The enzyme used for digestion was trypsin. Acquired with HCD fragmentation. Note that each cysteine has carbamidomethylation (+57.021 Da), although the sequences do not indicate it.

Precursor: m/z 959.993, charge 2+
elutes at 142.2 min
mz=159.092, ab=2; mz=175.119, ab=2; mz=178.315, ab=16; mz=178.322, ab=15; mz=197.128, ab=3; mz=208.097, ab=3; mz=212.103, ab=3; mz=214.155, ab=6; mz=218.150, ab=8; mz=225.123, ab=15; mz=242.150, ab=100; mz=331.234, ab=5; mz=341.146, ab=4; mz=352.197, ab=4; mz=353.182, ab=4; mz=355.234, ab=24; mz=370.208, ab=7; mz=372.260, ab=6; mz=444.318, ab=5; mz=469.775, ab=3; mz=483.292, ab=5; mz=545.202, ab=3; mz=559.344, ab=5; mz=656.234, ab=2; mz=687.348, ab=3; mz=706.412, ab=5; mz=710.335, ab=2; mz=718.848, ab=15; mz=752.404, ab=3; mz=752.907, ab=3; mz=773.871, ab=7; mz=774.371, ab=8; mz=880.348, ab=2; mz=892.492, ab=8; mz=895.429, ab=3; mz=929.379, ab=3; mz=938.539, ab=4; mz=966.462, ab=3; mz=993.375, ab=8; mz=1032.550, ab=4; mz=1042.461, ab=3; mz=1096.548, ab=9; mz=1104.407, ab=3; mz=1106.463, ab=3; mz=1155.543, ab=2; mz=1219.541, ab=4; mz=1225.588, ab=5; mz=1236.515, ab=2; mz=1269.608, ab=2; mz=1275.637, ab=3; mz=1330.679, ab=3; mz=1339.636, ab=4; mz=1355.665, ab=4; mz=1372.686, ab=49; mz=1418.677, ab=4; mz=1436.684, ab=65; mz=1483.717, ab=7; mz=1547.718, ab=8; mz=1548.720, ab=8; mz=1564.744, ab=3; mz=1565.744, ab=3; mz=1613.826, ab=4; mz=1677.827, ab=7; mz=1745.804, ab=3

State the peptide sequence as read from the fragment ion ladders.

For the precursor at m/z 959.993 in charge state 2+, the neutral mass is 1917.971 Da.

y series, C-terminal residue first, counted from water plus a proton (19.018):
y2 218.150: +199.132 = a gap (could be A + K, in either order)
y3 331.234: +113.084 = L/I
y4 444.318: +113.084 = L/I
y5 559.344: +115.026 = D
y6 706.412: +147.068 = F
y7 892.492: +186.080 = W
y9 1096.548: +204.056 = a gap (could be G + M(+15.99), in either order)
y10 1225.588: +129.040 = E
y11 1339.636: +114.048 = N
y12 1436.684: +97.048 = P
y13 1564.744: +128.060 = Q
y14 1677.827: +113.083 = L/I
Last y -> MH+ (whole peptide): 241.15 = a gap (could be L/I + Q, in either order)

b series | from N-terminus | start H+ (1.007):
b2 242.150: +241.143 = a gap (could be L/I + Q, in either order)
b3 355.234: +113.084 = L/I
b4 483.292: +128.058 = Q

Sequence with mass gaps: (241.143 Da)LQPNE(204.056 Da)WFDLL(199.132 Da). L is written for L/I.

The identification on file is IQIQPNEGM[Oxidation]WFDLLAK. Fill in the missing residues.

Gap 241.143 -> IQ (241.143)
Gap 204.056 -> GM[Oxidation] (204.057)
Gap 199.132 -> AK (199.132)
Its calculated mass is 1917.966 Da, and the precursor gives 1917.971.

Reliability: 0.99
Identified fragments: 218.150 = y2, 331.234 = y3, 444.318 = y4, 559.344 = y5, 706.412 = y6, 892.492 = y7, 1096.548 = y9, 1225.588 = y10, 1339.636 = y11, 1436.684 = y12, 718.848 = y12^2+, 1564.744 = y13, 1677.827 = y14, 242.150 = b2, 355.234 = b3, 483.292 = b4, 1032.550 = y9-CH4SO, 1275.637 = y11-CH4SO, 1372.686 = y12-CH4SO, 1418.677 = y12-H2O, 710.335 = y12-NH3^2+, 1547.718 = y13-NH3, 773.871 = y13-H2O^2+, 1613.826 = y14-CH4SO, 225.123 = b2-NH3, 214.155 = a2, 212.103 = internal-PN, 341.146 = internal-PNE, 370.208 = internal-QIQ, 545.202 = internal-PNEGM[Oxidation], 159.092 = imm(W), 774.371 = y13-H2O^2+ isotope, 1548.720 = y13-NH3 isotope, 1565.744 = y13 isotope